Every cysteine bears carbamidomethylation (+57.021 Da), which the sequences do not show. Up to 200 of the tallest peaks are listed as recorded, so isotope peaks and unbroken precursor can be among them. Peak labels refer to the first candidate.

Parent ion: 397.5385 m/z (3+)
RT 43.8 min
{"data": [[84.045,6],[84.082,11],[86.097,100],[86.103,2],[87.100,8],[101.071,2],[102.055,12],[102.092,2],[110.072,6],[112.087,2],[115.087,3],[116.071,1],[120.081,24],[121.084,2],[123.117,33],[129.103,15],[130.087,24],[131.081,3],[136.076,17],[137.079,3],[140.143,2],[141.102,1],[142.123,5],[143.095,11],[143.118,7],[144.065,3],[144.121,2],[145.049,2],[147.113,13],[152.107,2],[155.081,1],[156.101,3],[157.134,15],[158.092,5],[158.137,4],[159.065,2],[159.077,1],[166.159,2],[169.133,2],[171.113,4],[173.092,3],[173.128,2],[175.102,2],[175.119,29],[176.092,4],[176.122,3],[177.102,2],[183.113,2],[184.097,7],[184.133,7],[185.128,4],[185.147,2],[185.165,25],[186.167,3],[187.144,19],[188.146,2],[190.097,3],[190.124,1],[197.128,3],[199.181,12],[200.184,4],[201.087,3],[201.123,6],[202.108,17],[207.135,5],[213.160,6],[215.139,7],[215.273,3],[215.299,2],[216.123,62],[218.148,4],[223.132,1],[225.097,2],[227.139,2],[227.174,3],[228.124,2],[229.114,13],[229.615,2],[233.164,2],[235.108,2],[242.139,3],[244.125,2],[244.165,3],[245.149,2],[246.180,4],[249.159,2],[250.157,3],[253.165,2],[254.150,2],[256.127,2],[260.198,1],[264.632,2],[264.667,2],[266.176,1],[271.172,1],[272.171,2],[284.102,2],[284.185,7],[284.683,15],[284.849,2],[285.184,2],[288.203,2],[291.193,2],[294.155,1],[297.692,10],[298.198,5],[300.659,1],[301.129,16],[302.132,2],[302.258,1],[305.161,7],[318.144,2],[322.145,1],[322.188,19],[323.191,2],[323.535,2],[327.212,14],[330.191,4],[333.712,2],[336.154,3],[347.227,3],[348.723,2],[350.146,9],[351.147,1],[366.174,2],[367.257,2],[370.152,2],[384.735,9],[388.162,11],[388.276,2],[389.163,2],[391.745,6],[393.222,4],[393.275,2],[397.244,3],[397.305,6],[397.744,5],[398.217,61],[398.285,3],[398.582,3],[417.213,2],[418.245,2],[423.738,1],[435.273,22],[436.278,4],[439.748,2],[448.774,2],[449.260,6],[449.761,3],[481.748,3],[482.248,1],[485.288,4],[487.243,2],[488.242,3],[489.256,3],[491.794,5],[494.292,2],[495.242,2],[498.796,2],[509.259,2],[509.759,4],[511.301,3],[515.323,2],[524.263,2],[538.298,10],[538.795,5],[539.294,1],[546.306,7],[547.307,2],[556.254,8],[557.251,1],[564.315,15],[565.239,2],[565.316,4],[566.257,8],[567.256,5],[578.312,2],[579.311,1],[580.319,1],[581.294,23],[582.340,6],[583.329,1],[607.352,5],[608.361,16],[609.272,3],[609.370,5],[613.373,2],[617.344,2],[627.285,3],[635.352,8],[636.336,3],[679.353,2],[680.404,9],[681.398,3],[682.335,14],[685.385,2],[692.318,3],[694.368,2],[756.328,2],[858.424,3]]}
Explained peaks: 175.119 y1 +R | 322.188 y2 +F | 435.273 y3 +L | 564.315 y4 +E | 635.352 y5 +A | 301.129 b2 +YH | 388.162 b3 +S | 556.254 b5 +PA | 627.285 b6 +A | 756.328 b7 +E | 158.092 y1-17 | 305.161 y2-17 | 418.245 y3-17 | 546.306 y4-18 | 617.344 y5-18 | 393.222 y7-18^2+ | 370.152 b3-18 | 256.127 int(SPA) | 84.045 immonium E-18 | 86.097 immonium L/I | 102.055 immonium E | 110.072 immonium H | 112.087 immonium R-17 | 120.081 immonium F | 136.076 immonium Y | 87.100 immonium L/I isotope | 121.084 immonium F isotope | 137.079 immonium Y isotope | 176.122 y1 isotope | 302.132 b2 isotope | 323.191 y2 isotope | 389.163 b3 isotope | 436.278 y3 isotope | 547.307 y4-18 isotope | 565.316 y4 isotope
Peptide call: YHSPAAELFR
Probability: 99%
Modified residues: none | Formula: C55H79N15O15 | Bond coverage: 7 of 9 | Neutral mass: 1189.594 Da | Stretches of unproven order: Y1-H2, P4-A5

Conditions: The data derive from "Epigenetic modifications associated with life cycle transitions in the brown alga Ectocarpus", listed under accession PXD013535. The sample under study is from Ectocarpus siliculosus. Experimental condition: strain: Ec32; material: histones from isolated nuclei; extract: acid-extracted histones, SDS-PAGE gel band, protease digest. enzyme=trypsin. Precursors were fragmented using HCD; instrument: Q Exactive HF-X.